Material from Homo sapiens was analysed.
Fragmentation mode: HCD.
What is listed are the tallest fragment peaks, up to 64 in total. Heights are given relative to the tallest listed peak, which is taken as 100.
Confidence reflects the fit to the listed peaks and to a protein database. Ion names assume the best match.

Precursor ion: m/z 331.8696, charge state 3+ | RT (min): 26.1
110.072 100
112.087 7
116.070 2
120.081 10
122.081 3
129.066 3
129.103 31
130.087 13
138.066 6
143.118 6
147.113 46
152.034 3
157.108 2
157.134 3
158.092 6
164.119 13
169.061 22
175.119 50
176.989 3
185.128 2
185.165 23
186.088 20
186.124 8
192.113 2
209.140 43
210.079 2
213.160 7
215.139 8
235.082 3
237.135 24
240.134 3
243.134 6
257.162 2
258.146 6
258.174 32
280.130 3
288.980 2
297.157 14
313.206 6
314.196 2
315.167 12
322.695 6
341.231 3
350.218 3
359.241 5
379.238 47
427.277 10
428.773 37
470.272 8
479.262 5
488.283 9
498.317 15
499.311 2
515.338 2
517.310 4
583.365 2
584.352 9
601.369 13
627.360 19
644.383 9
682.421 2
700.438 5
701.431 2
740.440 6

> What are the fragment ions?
{"y1": 175.119, "y4": 515.338, "y4^2": 258.174, "y5": 644.383, "y5^2": 322.695, "y6^2": 379.238, "y7^2": 428.773, "b2": 237.135, "b3": 350.218, "b4": 479.262, "b4^2": 240.134, "y1-H2O": 157.108, "y1-NH3": 158.092, "y2-NH3": 314.196, "y3-NH3": 427.277, "y4-NH3": 498.317, "y5-NH3": 627.360, "y6-NH3": 740.440, "a2": 209.140, "internal-AL-CO": 157.134, "internal-AL": 185.128, "internal-VI-CO": 185.165, "internal-VI": 213.160, "internal-IE-CO": 215.139, "internal-IE": 243.134, "internal-ALR": 341.231, "internal-EALR": 470.272, "H immonium": 110.072, "R-NH3 immonium": 112.087}

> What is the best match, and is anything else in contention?
HVIEALRR [99%]

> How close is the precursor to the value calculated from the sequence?
A theoretical m/z of 331.8699 puts the error at -1.0 ppm.

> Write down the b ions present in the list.
b2, b3 and b4.